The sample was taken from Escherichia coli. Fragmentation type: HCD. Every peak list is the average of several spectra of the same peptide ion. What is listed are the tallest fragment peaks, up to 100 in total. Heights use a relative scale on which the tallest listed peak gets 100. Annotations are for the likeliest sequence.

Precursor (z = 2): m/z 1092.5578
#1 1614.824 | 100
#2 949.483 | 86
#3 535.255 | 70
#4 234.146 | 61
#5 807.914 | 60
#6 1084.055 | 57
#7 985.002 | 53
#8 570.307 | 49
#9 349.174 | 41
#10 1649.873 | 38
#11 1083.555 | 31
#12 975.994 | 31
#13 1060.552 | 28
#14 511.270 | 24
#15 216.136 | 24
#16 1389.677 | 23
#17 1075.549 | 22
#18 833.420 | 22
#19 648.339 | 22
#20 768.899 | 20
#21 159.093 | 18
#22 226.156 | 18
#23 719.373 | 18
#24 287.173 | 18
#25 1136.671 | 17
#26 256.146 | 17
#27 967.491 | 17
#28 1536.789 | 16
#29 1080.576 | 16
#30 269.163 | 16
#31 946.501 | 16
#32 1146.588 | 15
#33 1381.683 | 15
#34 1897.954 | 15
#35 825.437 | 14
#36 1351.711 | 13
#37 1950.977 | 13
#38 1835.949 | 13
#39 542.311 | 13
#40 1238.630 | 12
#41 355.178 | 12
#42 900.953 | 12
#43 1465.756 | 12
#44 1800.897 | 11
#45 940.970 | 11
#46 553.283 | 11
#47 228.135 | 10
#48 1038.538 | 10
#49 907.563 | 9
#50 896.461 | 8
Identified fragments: y2 +SK 234.146; y3 +D 349.174; y4 +W 535.255; y5 +L 648.339; y6 +A 719.373; y7 +N 833.420; y8 +L 946.501; y9 +E 1075.549; y10 +A 1146.588; y12 +NE 1389.677; y14 +PK 1614.824; y14++ 807.914; y15 +W 1800.897; y15++ 900.953; y16 +P 1897.954; y16++ 949.483; y17++ +A 985.002; b2 +SK 216.136; b3 +A 287.173; b5 +PW 570.307; b9 1038.538; b11 +AE 1238.630; b12 +L 1351.711; b13 +N 1465.756; b14 +A 1536.789; b14++ 768.899; b15 +L 1649.873; b15++ 825.437; b16 +W 1835.949; b17 +D 1950.977; b17++ 975.994; y16-NH3++ 940.970; b3-H2O 269.163; b5-NH3 553.283; b17-NH3++ 967.491; a5 542.311; parent-H2O++ 1083.555; parent-NH3++ 1084.055; int PK 226.156; int LN 228.135; int APW 355.178; W immonium 159.093
Potential peptides: {"SKAPWPKNEAELNALWDSK": "99%"}
Molecular formula: C99H150N26O30
Calculated mass: 2183.1011 Da
From protein: Tail-specific protease (prc, P23865)
Protein positions: 151-169